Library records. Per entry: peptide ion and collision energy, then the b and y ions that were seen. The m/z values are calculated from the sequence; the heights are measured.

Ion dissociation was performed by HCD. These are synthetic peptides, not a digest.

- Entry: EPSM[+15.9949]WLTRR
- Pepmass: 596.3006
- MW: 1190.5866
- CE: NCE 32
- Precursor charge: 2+
m/z | Intensität | Zuordnung
175.119 | 43.19 | y1
227.103 | 3.19 | b2
331.220 | 3.90 | y2
366.219 | 7.56 | y5²⁺
432.268 | 5.33 | y3
531.779 | 100.00 | y8²⁺
545.352 | 4.23 | y4
731.431 | 3.17 | y5
1017.482 | 9.31 | b8

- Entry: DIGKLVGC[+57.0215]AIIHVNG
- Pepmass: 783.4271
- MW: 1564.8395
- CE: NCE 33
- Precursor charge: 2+
m/z | Intensität | Zuordnung
229.118 | 38.60 | b2
286.140 | 14.09 | b3
414.235 | 31.62 | b4
426.210 | 100.00 | y4
514.284 | 16.96 | b10²⁺
527.319 | 90.04 | b5
539.294 | 35.74 | y5
626.387 | 48.14 | b6
639.355 | 69.63 | b12²⁺
640.861 | 13.05 | y12²⁺
669.372 | 31.93 | y13²⁺
683.409 | 10.62 | b7
688.890 | 42.04 | b13²⁺
723.415 | 15.88 | y7
725.914 | 40.38 | y14²⁺
745.911 | 21.09 | b14²⁺
883.445 | 9.99 | y8
940.467 | 66.16 | y9
1027.560 | 18.65 | b10
1039.535 | 53.32 | y10
1140.645 | 32.81 | b11
1152.619 | 41.99 | y11

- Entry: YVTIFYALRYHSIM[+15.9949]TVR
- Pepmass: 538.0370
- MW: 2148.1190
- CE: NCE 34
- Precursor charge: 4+
m/z | Intensität | Zuordnung
175.119 | 9.77 | y1
263.139 | 16.24 | b2
364.187 | 2.70 | b3
375.235 | 2.71 | y3
509.270 | 3.40 | y12³⁺
522.270 | 6.02 | y4
558.292 | 15.71 | y13³⁺
595.987 | 3.37 | y14³⁺
629.670 | 2.97 | y15³⁺
635.354 | 5.05 | y5
646.351 | 9.43 | y10²⁺
681.869 | 23.95 | y11²⁺
714.377 | 1.82 | b11²⁺
722.387 | 8.99 | y6
763.401 | 44.56 | y12²⁺
836.935 | 100.00 | y13²⁺
893.477 | 8.16 | y14²⁺
944.001 | 3.37 | y15²⁺

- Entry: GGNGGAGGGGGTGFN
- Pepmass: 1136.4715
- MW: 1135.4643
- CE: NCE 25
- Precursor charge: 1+
m/z | Intensität | Zuordnung
438.198 | 11.82 | y4
471.195 | 9.55 | b7
495.220 | 9.77 | y5
552.241 | 19.73 | y6
585.238 | 12.19 | b9
609.263 | 44.02 | y7
642.259 | 14.04 | b10
666.284 | 42.58 | y8
699.281 | 17.42 | b11
723.306 | 100.00 | y9
794.343 | 37.11 | y10
800.328 | 32.45 | b12
851.364 | 22.20 | y11
857.350 | 12.59 | b13
908.386 | 38.82 | y12
1004.418 | 56.88 | b14
1022.429 | 16.22 | y13

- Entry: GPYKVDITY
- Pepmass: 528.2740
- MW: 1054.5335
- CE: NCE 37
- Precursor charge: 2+
m/z | Intensität | Zuordnung
155.081 | 29.05 | b2
182.081 | 100.00 | y1
283.129 | 37.67 | y2
318.145 | 19.08 | b3
330.671 | 5.08 | b6²⁺
437.737 | 1.85 | b8²⁺
446.240 | 15.97 | b4
545.308 | 17.14 | b5
660.335 | 38.99 | b6
738.403 | 2.12 | y6
773.419 | 26.15 | b7
874.467 | 6.12 | b8
901.467 | 2.15 | y7

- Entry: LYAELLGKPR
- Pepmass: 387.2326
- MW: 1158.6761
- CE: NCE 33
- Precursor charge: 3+
m/z | Intensität | Zuordnung
175.119 | 72.80 | y1
272.172 | 49.98 | y2
285.690 | 16.94 | y5²⁺
342.232 | 16.96 | y6²⁺
406.753 | 9.15 | y7²⁺
442.272 | 12.10 | y8²⁺
457.288 | 100.00 | y4
570.372 | 86.13 | y5
683.456 | 38.99 | y6
812.499 | 20.40 | y7

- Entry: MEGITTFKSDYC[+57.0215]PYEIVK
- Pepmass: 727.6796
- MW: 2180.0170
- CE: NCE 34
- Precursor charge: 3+
m/z | Intensität | Zuordnung
147.113 | 59.42 | y1
246.181 | 39.70 | y2
261.090 | 93.99 | b2
318.112 | 100.00 | b3
359.265 | 16.50 | y3
488.308 | 22.84 | y4
651.371 | 8.10 | y5
701.340 | 26.37 | y11²⁺
748.424 | 87.01 | y6
774.874 | 18.09 | y12²⁺
825.398 | 12.76 | y13²⁺
875.921 | 21.50 | y14²⁺
908.455 | 25.73 | y7
960.974 | 20.78 | y16²⁺
1071.518 | 16.14 | y8
1110.514 | 7.47 | b10
1186.545 | 26.00 | y9
1273.577 | 64.89 | y10
1401.672 | 19.08 | y11
1548.740 | 8.00 | y12